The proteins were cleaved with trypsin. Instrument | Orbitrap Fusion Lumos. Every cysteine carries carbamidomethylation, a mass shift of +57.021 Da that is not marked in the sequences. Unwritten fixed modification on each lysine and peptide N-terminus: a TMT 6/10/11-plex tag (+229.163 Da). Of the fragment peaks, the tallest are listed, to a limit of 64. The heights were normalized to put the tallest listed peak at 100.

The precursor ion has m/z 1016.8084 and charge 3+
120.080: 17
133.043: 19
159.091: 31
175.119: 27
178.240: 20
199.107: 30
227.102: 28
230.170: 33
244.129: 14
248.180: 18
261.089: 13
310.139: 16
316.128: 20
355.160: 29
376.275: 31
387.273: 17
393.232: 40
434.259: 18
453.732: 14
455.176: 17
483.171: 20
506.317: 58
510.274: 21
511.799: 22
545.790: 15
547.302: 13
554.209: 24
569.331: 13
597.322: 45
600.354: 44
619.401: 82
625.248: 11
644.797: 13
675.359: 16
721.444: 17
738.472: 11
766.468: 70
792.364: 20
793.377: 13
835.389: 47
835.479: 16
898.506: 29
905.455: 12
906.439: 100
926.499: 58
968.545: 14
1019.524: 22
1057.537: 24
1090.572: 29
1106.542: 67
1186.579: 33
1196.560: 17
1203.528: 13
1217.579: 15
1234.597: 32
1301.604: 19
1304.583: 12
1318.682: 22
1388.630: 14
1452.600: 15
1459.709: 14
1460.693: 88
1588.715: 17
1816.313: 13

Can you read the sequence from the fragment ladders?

Since the precursor at m/z 1016.8084 has charge 3+, its neutral mass is 3047.403 Da.

In the y series, reading runs from the C-terminus and begins at water plus a proton (19.018):
y1 175.119: +156.101 = R
y3 387.273: +212.154 = a mass that would fit L/I + V
y4 547.302: +160.029 = C(+57.02)
y5 675.359: +128.057 = Q
y6 835.389: +160.030 = C(+57.02)
y? 1106.542: +271.153 = an open gap
y? 1234.597: +128.055 = Q
y? 1460.693: +226.096 = a mass that would fit E + P
Spacing between the final y ion and MH+: 1587.72 = an open gap

b series read N-terminus first; origin at a proton (1.007):
b1 393.232: +392.225 = Y with the terminal +229.16
b2 506.317: +113.085 = L/I
b3 619.401: +113.084 = L/I
b4 766.468: +147.067 = F
b5 926.499: +160.031 = C(+57.02)
b6 1057.537: +131.038 = M
b7 1186.579: +129.042 = E
b8 1301.604: +115.025 = perhaps D
b9 1388.630: +87.026 = S
b11 1588.715: +200.085 = a mass that would fit A + E

What the steps support is YLLFCME{115.025}S{200.085}{226.096}Q{271.153}CQC{212.154}R; they leave the rest open. Mass does not tell L from I, so L stands for either.

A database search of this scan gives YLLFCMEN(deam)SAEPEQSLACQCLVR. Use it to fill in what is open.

115.025: N(deam), 115.027 by calculation
200.085: AE, 200.080 by calculation
226.096: PE, 226.095 by calculation
271.153: SLA, 271.153 by calculation
212.154: LV, 212.152 by calculation
Whole peptide: calculated 3047.406 Da, measured 3047.403.

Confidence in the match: 99%
Identified fragments: 120.080 = imm. F; 133.043 = imm. C(cam); 175.119 = y1; 199.107 = internal-EP-CO; 227.102 = internal-EP; 230.170 = cleaved tag; 261.089 = internal-ME; 355.160 = internal-PEQ; 387.273 = y3; 393.232 = b1; 506.317 = b2; 547.302 = y4; 619.401 = b3; 675.359 = y5; 738.472 = a4; 766.468 = b4; 835.389 = y6; 898.506 = a5; 926.499 = b5; 1057.537 = b6; 1106.542 = y9; 1186.579 = b7; 1217.579 = y10-NH3; 1234.597 = y10; 1301.604 = b8; 1388.630 = b9; 1460.693 = y12; 1588.715 = b11